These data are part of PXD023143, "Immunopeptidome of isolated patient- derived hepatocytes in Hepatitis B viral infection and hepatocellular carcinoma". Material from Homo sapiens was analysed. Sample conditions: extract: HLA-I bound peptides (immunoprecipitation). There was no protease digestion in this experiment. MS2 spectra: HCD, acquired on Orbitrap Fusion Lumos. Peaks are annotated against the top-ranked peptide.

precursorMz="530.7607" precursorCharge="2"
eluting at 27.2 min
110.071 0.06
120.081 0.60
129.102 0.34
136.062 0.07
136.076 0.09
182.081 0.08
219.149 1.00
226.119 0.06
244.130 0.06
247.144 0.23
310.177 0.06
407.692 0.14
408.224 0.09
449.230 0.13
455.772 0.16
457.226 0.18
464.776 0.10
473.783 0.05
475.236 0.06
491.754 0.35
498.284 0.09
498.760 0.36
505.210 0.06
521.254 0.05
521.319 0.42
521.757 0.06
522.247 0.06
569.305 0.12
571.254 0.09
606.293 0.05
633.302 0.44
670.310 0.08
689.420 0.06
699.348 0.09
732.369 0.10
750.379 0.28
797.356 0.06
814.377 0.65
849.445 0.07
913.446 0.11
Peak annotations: y1 +Y at 182.08, y2 +K at 310.18, y4 +NM[+15.9949] at 571.25, y5 +K at 699.35, y6 +D at 814.38, y6++ at 407.69, y7 +V at 913.45, y7++ at 457.23, b2 +FV at 247.14, y6-CH4SO at 750.38, y6-NH3 at 797.36, y7-CH4SO at 849.45, a2 at 219.15, precursor-CH4SO++ at 498.76, precursor-H2O++ at 521.76, precursor-NH3++ at 522.25, int DK at 244.13, int DKNM[+15.9949] at 505.21, immonium F at 120.08, immonium Y at 136.08
Proposed sequence: FVDKNM[+15.9949]KY
Conf.: 99%
Lower-ranked matches: none found
PTMs: oxidation on M6
Molecular formula: C48H73N11O14S
Monoisotopic mass: 1059.5059 Da
Mass error: +0.9 ppm
Intensity explained: 60%
Backbone bonds with an ion: 6 of 7
Taxon: Homo sapiens
Neutral mass: 1059.507 Da
Order not shown by the fragments: N5-M6